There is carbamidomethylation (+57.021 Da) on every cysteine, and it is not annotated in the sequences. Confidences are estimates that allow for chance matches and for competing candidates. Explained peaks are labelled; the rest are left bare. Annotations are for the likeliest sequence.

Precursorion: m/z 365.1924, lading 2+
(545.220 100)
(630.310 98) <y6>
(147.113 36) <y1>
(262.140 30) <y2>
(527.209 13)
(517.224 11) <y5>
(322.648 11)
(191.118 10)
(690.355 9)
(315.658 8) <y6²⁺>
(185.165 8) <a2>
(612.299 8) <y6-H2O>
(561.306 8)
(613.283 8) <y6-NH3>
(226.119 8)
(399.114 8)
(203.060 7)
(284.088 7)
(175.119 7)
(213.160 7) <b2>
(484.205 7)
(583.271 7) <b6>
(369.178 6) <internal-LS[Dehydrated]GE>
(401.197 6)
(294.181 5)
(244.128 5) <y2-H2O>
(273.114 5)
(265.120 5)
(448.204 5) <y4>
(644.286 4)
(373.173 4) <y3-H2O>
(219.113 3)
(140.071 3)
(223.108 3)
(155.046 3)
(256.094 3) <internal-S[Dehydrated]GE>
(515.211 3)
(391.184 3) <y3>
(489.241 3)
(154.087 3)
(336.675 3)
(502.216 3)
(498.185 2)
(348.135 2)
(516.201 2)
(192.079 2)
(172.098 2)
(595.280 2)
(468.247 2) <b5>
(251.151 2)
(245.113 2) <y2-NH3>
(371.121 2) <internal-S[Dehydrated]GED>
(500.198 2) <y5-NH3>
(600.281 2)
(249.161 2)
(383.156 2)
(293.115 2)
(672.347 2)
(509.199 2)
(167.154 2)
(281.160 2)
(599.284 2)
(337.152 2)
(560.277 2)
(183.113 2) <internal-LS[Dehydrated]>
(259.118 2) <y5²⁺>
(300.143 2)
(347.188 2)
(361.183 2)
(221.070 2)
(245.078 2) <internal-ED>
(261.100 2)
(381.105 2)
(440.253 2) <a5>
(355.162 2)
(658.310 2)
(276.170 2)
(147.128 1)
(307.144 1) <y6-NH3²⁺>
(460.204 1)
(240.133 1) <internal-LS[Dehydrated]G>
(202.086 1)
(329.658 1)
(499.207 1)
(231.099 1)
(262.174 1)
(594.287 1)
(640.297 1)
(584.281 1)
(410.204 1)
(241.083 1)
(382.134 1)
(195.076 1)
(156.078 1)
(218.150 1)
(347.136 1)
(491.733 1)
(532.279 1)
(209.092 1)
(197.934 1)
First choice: VLS[Dehydrated]GEDK (confidence 85%); alternatively something unlisted (confidence 15%)
PTMs: dehydration on S3 | Elemental formula: C31H52N8O12 | Calculated monoisotopic mass: 728.3705 Da | Mass error: -0.3 ppm | Backbone bonds with an ion: 6 of 6 | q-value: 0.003 | Observed mass: 728.370 Da | Residues the ladder does not order: none

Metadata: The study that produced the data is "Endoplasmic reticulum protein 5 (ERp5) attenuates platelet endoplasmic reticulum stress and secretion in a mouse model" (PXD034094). This sample is of Mus musculus origin. Recorded for this sample: genotype: wild type; material: platelet releasate; treatment: thrombin 0.5 U/ml; time: 5 min; sex: male. The proteins had been digested by trypsin. Spectra were recorded on Q Exactive HF using HCD fragmentation.